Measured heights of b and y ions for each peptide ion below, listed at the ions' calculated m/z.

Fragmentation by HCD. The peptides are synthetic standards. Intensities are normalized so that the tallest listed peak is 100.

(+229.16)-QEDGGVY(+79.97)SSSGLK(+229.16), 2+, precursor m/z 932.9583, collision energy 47
#1 358.229:100 "b(1)"
#2 376.276:91 "y(1)"
#3 487.271:43 "b(2)"
#4 489.360:16 "y(2)"
#5 546.381:22 "y(3)"
#6 602.298:86 "b(3)"
#7 633.413:15 "y(4)"
#8 659.320:22 "b(4)"
#9 716.341:44 "b(5)"
#10 720.445:9 "y(5)"
#11 807.477:10 "y(6)"
#12 815.410:19 "b(6)"
#13 1058.439:2 "b(7)"

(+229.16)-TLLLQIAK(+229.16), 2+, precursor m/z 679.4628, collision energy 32
#1 331.218:51 "b(1)"
#2 376.276:49 "y(1)"
#3 444.302:70 "b(2)"
#4 447.313:78 "y(2)"
#5 557.386:100 "b(3)"
#6 560.397:61 "y(3)"
#7 688.456:86 "y(4)"
#8 798.529:76 "b(5)"
#9 801.540:84 "y(5)"
#10 911.613:50 "b(6)"
#11 914.624:50 "y(6)"
#12 982.650:25 "b(7)"
#13 1027.708:38 "y(7)"

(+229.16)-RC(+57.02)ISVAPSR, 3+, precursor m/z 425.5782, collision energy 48
#1 175.119:100 "y(1)"
#2 180.106:8 "y(3)^2"
#3 193.639:27 "b(1)^2"
#4 262.151:14 "y(2)"
#5 273.655:18 "b(2)^2"
#6 330.197:8 "b(3)^2"
#7 359.204:48 "y(3)"
#8 373.713:51 "b(4)^2"
#9 386.271:21 "b(1)"
#10 423.247:17 "b(5)^2"
#11 430.241:39 "y(4)"
#12 458.765:8 "b(6)^2"
#13 546.302:6 "b(2)"
#14 616.341:24 "y(6)"
#15 659.386:5 "b(3)"
#16 746.418:11 "b(4)"
#17 845.486:4 "b(5)"
#18 889.456:3 "y(8)"
#19 916.524:2 "b(6)"

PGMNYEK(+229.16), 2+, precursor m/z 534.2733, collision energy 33
#1 155.081:46 "b(2)"
#2 286.122:20 "b(3)"
#3 376.276:76 "y(1)"
#4 400.165:24 "b(4)"
#5 457.236:5 "y(5)^2"
#6 505.318:100 "y(2)"
#7 563.228:10 "b(5)"
#8 668.382:73 "y(3)"
#9 782.425:55 "y(4)"
#10 913.465:24 "y(5)"
#11 970.487:40 "y(6)"

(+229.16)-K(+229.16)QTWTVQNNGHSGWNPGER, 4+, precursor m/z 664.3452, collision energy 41
#1 175.119:43 "y(1)"
#2 294.218:6 "b(1)^2"
#3 304.162:2 "y(2)"
#4 358.247:11 "b(2)^2"
#5 361.183:3 "y(3)"
#6 408.771:32 "b(3)^2"
#7 458.236:60 "y(4)"
#8 501.810:37 "b(4)^2"
#9 520.239:6 "y(9)^2"
#10 552.334:100 "b(5)^2"
#11 572.279:24 "y(5)"
#12 584.990:2 "b(11)^3"
#13 587.428:6 "b(1)"
#14 601.869:51 "b(6)^2"
#15 614.000:4 "b(12)^3"
#16 633.008:3 "b(13)^3"
#17 665.898:55 "b(7)^2"
#18 715.487:4 "b(2)"
#19 722.919:29 "b(8)^2"
#20 758.358:10 "y(6)"
#21 779.941:15 "b(9)^2"
#22 808.451:19 "b(10)^2"
#23 815.379:53 "y(7)"
#24 816.534:4 "b(3)"
#25 902.411:79 "y(8)"
#26 1002.614:5 "b(4)"
#27 1039.470:8 "y(9)"
#28 1096.492:5 "y(10)"
#29 1103.661:6 "b(5)"

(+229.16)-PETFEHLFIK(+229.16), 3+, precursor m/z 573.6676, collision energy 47
#1 376.276:100 "y(1)"
#2 456.266:47 "b(2)"
#3 485.745:27 "b(6)^2"
#4 489.360:59 "y(2)"
#5 557.313:76 "b(3)"
#6 632.369:4 "y(8)^2"
#7 636.428:51 "y(3)"
#8 704.382:53 "b(4)"
#9 749.512:16 "y(4)"
#10 833.424:84 "b(5)"
#11 970.483:4 "b(6)"

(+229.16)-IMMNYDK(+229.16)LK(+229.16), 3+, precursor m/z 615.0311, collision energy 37
#1 343.254:59 "b(1)"
#2 376.276:35 "y(1)"
#3 423.812:100 "y(3)^2"
#4 474.295:30 "b(2)"
#5 481.326:7 "y(4)^2"
#6 489.360:19 "y(2)"
#7 562.858:9 "y(5)^2"
#8 605.335:14 "b(3)"
#9 619.879:15 "y(6)^2"
#10 677.867:17 "b(7)^2"
#11 685.399:22 "y(7)^2"
#12 719.378:17 "b(4)"
#13 734.409:10 "b(8)^2"
#14 750.920:55 "y(8)^2"
#15 846.618:7 "y(3)"
#16 882.442:6 "b(5)"
#17 961.645:5 "y(4)"
#18 997.468:40 "b(6)"
#19 1124.708:4 "y(5)"
#20 1238.751:4 "y(6)"
#21 1369.791:2 "y(7)"
#22 1500.832:2 "y(8)"

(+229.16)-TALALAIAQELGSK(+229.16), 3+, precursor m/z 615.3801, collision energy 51
#1 331.218:9 "b(1)"
#2 376.276:13 "y(1)"
#3 402.255:24 "b(2)"
#4 463.308:11 "y(2)"
#5 515.339:44 "b(3)"
#6 520.329:30 "y(3)"
#7 586.376:100 "b(4)"
#8 633.413:10 "y(4)"
#9 699.460:56 "b(5)"
#10 762.456:3 "y(5)"
#11 770.497:39 "b(6)"
#12 883.581:2 "b(7)"

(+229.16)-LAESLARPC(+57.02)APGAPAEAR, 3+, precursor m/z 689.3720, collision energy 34
#1 175.119:30 "y(1)"
#2 246.156:100 "y(2)"
#3 343.254:16 "b(1)"
#4 384.704:7 "y(8)^2"
#5 414.291:9 "b(2)"
#6 485.798:40 "b(7)^2"
#7 543.334:12 "b(3)"
#8 548.764:7 "y(11)^2"
#9 614.326:7 "y(6)"
#10 630.366:12 "b(4)"
#11 649.858:12 "b(10)^2"
#12 671.347:5 "y(7)"
#13 718.875:2 "y(14)^2"
#14 726.895:12 "b(12)^2"
#15 743.450:16 "b(5)"
#16 762.414:72 "b(13)^2"
#17 768.400:33 "y(8)"
#18 810.940:5 "b(14)^2"
#19 814.487:9 "b(6)"
#20 826.912:7 "y(16)^2"
#21 839.437:7 "y(9)"
#22 846.459:21 "b(15)^2"
#23 862.431:37 "y(17)^2"
#24 910.980:91 "b(16)^2"
#25 946.499:19 "b(17)^2"
#26 999.468:2 "y(10)"
#27 1096.520:28 "y(11)"